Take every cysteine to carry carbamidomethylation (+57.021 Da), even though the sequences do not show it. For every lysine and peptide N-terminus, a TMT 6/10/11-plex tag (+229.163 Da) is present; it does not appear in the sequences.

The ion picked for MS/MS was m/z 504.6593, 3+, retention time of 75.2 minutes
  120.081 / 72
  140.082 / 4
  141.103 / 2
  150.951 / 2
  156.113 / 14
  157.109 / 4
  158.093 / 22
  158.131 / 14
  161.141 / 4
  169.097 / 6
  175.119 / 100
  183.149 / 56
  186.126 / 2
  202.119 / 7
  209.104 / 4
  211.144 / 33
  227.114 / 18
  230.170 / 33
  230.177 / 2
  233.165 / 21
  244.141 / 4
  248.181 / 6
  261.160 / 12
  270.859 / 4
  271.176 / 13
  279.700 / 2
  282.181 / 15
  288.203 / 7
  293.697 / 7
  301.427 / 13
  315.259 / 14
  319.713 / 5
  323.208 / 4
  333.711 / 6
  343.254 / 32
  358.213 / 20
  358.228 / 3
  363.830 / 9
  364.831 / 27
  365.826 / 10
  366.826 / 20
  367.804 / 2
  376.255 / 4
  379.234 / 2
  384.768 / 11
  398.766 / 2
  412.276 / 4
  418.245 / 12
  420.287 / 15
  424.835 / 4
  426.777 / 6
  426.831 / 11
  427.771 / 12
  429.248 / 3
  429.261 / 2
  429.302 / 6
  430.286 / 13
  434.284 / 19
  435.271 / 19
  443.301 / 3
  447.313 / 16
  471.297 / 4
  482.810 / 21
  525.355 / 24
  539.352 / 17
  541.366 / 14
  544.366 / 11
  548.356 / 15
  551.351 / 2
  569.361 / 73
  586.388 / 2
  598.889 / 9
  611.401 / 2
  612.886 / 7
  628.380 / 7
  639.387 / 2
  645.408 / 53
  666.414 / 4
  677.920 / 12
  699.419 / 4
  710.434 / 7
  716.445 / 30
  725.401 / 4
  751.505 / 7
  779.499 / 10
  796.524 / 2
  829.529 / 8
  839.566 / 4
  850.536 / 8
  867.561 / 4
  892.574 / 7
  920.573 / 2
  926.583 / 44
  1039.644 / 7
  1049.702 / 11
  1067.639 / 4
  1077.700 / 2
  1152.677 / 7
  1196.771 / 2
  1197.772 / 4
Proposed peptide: ISRPIAPIFIR
P(correct): 99%
Close rivals: none found
PTMs: only the fixed ones
Elemental formula: C69[13C]4H123N18[15N]O15
Monoisotopic mass: 1510.9551 Da
Error: +0.7 ppm
Intensity explained: 70%
Bonds covered: 10 of 10
From protein: von Willebrand factor (Vwf, Q8CIZ8)
Location: 1642-1652
Taxon: Mus musculus
Precursor neutral mass: 1510.956 Da
Residues the ladder does not order: none
Fragment assignments: y1+ 175.119, y2+ 288.203, y3+ 435.271, y4+ 548.356, y5+ 645.408, y5++ 323.208, y6+ 716.445, y7+ 829.529, y8+ 926.583, b1+ 343.254, b2+ 430.286, b3+ 586.388, b3++ 293.697, b5+ 796.524, b5++ 398.766, b6+ 867.561, b6++ 434.284, b7++ 482.810, b8+ 1077.700, b8++ 539.352, b9++ 612.886, y1-H2O+ 157.109, y1-NH3+ 158.093, y2-NH3+ 271.176, y3-NH3+ 418.245, y5-NH3+ 628.380, y6-NH3+ 699.419, b2-H2O+ 412.276, b3-NH3+ 569.361, b4-NH3+ 666.414, b4-NH3++ 333.711, b5-NH3+ 779.499, b6-NH3+ 850.536, a1+ 315.259, a6+ 839.566, a8+ 1049.702, AP-CO internal 141.103, AP internal 169.097, PI-CO internal 183.149, PI internal 211.144, IF-CO internal 233.165, SR internal 244.141, IF internal 261.160, PIA internal 282.181, PIF internal 358.213, PIAP internal 379.234, APIF internal 429.248, PIFI internal 471.297, PIAPIF internal 639.387, imm(F) 120.081, whole tag 230.170

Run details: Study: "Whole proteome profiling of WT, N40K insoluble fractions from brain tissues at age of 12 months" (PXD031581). Organism(s): Mus musculus. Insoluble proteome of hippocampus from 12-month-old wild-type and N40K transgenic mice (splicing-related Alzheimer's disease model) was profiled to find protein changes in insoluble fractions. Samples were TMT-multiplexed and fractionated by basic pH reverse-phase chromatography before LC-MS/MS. Experimental condition: run type: fraction series; material: hippocampus; time: 12 months of age; extract: RIPA-insoluble fraction (8 M urea, 2% SDS); tmt mix: wild type and N40K transgenic; fraction: 30. enzyme=trypsin. Instrument: Q Exactive HF, HCD.